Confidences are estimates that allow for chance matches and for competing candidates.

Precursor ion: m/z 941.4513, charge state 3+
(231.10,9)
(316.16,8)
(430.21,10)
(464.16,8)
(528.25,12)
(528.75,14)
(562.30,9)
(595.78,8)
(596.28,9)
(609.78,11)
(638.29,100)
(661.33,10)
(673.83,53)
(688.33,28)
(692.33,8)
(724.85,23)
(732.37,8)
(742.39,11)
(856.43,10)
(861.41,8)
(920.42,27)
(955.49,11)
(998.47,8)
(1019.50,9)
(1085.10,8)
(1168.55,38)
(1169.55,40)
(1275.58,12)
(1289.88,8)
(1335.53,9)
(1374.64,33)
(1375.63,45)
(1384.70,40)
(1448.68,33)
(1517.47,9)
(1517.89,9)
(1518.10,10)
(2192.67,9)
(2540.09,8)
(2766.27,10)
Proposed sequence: [-17.0265]-QLLDHAAEHGYGVPAFNVNNLEQM[+15.9949]R
Estimated confidence: probable
Mods: cyclisation to pyroglutamate on the N-terminus and oxidation on M24; Chemical formula: C123H184N36O39S; Calculated mass: 2821.3242 Da; Explained intensity: 56%
Peaks accounted for: 316.16 internal-PAF; 430.21 internal-PAFN; 528.25 b10++; 528.75 b10++ isotope; 609.78 b11++; 638.29 b12++; 661.33 b6; 692.33 y5; 724.85 y12++; 732.37 b7; 742.39 y6-CH4SO; 856.43 y7-CH4SO; 861.41 b8; 920.42 y7; 955.49 y8-CH4SO; 998.47 b9; 1019.50 y8; 1275.58 b12; 1374.64 b13; 1384.70 y12-CH4SO; 1448.68 y12

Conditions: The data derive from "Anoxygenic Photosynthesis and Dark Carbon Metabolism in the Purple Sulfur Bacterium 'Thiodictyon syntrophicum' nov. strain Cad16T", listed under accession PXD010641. Origin (species): Candidatus Thiodictyon syntrophicum str. Cad16. Purple sulfur bacterium str. Cad16T cultures were incubated in dialysis bags in the Lake Cadagno chemocline for three months. Samples were taken during day (light) and night (dark) to compare the proteome by label-free quantitative proteomics. Conditions of this sample: strain: Cad16T; genome: GCA_002813775.1; material: cells from in situ dialysis bag culture; medium: autotrophic Pfennig's medium II; setting: Lake Cadagno chemocline, in situ. The digest was prepared with trypsin. Spectra were acquired by HCD fragmentation; the instrument was Q Exactive.